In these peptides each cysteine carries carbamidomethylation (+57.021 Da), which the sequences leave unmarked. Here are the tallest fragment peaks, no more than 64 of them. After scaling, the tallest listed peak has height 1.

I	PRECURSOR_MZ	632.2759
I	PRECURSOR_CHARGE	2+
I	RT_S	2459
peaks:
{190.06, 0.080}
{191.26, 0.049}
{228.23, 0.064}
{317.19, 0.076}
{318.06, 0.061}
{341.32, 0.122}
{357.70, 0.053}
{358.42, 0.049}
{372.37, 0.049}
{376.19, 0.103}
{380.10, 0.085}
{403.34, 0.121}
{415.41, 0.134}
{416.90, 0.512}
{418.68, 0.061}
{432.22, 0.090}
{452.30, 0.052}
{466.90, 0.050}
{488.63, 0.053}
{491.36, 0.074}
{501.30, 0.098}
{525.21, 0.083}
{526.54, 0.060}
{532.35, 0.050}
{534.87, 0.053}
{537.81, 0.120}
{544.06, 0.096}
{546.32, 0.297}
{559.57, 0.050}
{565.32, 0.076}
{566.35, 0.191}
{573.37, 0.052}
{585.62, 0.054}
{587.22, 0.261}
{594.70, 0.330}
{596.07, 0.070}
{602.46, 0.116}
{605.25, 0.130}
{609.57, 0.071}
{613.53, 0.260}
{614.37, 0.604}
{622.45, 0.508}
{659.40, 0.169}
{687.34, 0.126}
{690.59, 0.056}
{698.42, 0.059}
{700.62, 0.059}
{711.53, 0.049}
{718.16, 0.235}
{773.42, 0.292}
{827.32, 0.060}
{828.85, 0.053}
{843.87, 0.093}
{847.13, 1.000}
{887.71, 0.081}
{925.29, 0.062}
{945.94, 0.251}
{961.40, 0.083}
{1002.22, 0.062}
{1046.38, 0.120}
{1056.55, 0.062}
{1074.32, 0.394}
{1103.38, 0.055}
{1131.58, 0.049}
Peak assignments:
| m/z | ion |
|---|---|
| 190.06 | y(3) |
| 376.19 | b(5) |
| 546.32 | y(7) |
| 587.22 | b(8)-H2O |
| 605.25 | b(8) |
| 659.40 | y(8) |
| 698.42 | y(9)-H2O |
| 773.42 | y(10) |
| 961.40 | b(12) |
| 1056.55 | b(13)-H2O |
| 1074.32 | b(13) |
| 1131.58 | b(14) |
Hits:
1) SSSGGDGGLEGGLGGG (prob. 0.99)
Mods: none
Backbone bonds with an ion: 7 of 15
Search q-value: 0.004
Protein: Uncharacterized protein (NPIL_72661, A0A8X6MMH5)
Protein positions: 1105-1120
Protein's organism: Nephila pilipes
Neutral mass: 1262.537 Da

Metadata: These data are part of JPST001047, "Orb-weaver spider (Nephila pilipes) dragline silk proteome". Biological source: Nephila pilipes. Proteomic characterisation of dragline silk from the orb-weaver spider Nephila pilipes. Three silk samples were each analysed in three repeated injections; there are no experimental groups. Sample details: material: dragline silk. Proteolytic enzyme: trypsin. Mass spectrometer used: LTQ Orbitrap. Fragment tolerance: 0.5 m/z.